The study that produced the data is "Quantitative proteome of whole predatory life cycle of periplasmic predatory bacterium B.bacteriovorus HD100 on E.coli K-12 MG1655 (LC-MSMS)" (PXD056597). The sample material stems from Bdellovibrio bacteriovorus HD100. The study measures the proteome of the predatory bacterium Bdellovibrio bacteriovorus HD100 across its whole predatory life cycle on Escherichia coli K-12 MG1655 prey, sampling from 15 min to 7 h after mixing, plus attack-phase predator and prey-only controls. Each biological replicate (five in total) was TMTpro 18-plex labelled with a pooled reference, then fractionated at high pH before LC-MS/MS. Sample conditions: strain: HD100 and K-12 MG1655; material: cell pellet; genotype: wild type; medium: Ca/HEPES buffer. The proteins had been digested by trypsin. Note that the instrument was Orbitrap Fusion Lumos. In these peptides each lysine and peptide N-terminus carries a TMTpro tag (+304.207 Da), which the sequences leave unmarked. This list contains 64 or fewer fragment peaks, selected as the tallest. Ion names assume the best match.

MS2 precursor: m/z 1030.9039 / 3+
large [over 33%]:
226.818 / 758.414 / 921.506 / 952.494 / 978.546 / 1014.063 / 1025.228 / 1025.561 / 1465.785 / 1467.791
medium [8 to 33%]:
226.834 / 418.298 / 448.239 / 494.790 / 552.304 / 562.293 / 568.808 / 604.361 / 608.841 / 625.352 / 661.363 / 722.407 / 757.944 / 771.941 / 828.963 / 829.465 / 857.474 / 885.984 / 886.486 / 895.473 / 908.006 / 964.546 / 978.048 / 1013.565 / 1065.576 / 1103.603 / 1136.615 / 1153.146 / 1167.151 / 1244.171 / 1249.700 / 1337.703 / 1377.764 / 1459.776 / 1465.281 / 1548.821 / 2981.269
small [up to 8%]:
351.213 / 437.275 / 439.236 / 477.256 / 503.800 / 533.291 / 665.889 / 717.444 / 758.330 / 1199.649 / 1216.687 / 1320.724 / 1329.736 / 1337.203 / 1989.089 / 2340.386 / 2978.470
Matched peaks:
- y6, 562.293
- y7, 661.363
- y8, 758.414
- y9, 895.473
- y9^2+, 448.239
- y10, 952.494
- y11, 1065.576
- y11^2+, 533.291
- y12, 1136.615
- y12^2+, 568.808
- y13, 1249.700
- y13^2+, 625.352
- y14, 1320.724
- y15, 1377.764
- y17, 1548.821
- y25^2+, 1244.171
- y27^2+, 1337.203
- b1, 418.298
- b3, 604.361
- b4, 717.444
- b5^2+, 437.275
- b6^2+, 494.790
- b7, 1103.603
- b7^2+, 552.304
- b8, 1216.687
- b8^2+, 608.841
- b10^2+, 722.407
- b11^2+, 771.941
- b12^2+, 828.963
- b13^2+, 857.474
- b14^2+, 885.984
- b15^2+, 921.506
- b16^2+, 978.048
- b17^2+, 1013.565
- b20^2+, 1167.151
- y9-18^2+, 439.236
- b8-17, 1199.649
- parent-17^3+, 1025.228
- b12^2+ iso1, 829.465
- b14^2+ iso1, 886.486
- b16^2+ iso1, 978.546
- b17^2+ iso1, 1014.063
- parent-17^3+ iso1, 1025.561
- y27^2+ iso1, 1337.703
ID: IGEIRDDILNVNGGAIALGHPVGATGTR
Match confidence: 99%
Modified residues: only the fixed ones
Theoretical neutral mass: 3089.6906 Da
Backbone bonds with an ion: 20 of 27
Neutral mass: 3089.690 Da